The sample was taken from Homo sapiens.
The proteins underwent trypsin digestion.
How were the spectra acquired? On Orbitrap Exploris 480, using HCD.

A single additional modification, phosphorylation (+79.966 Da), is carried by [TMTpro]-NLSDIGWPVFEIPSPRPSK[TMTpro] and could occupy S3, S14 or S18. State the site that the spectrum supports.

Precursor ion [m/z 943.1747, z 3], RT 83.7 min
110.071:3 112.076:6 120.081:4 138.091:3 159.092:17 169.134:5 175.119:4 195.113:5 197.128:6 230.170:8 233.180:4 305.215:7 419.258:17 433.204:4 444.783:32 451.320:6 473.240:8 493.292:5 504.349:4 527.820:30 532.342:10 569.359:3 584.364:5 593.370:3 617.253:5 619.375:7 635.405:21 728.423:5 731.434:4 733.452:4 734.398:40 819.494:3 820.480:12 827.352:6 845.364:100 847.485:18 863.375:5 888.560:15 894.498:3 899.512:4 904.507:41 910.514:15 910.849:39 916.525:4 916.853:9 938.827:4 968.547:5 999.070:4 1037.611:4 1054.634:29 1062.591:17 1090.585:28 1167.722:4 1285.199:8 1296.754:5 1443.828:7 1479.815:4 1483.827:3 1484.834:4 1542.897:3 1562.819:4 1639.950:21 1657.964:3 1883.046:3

It is on S14, making the peptide [TMTpro]-NLSDIGWPVFEIPS[Phospho]PRPSK[TMTpro]. When tested against y5++ at 444.783, y3 at 635.405 and y5 at 888.560, the placement at S14 holds and the placement at S18 does not. Checked against b4 at 734.398, b6 at 904.507 and b7 at 1090.585: S14 fits, no fit for S3.

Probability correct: 0.99
Explained peaks:
mz,ion
120.081,F immonium
159.092,W immonium
169.134,PV-CO internal
197.128,PV internal
305.215,whole tag
419.258,b1
444.783,y5++
451.320,y1
473.240,PVFE internal
504.349,a2
527.820,y7-H3PO4++
532.342,b2
584.364,y8-H3PO4++
619.375,b3
635.405,y3
734.398,b4
819.494,a5
820.480,y12-H3PO4++
847.485,b5
888.560,y5
904.507,b6
910.514,precursor-H3PO4+++
910.849,precursor-H3PO4+++ isotope
1054.634,y7-H3PO4
1062.591,a7
1090.585,b7
1167.722,y8-H3PO4
1296.754,y9-H3PO4
1443.828,y10-H3PO4
1542.897,y11-H3PO4
1562.819,b11
1639.950,y12-H3PO4
1883.046,y14-H3PO4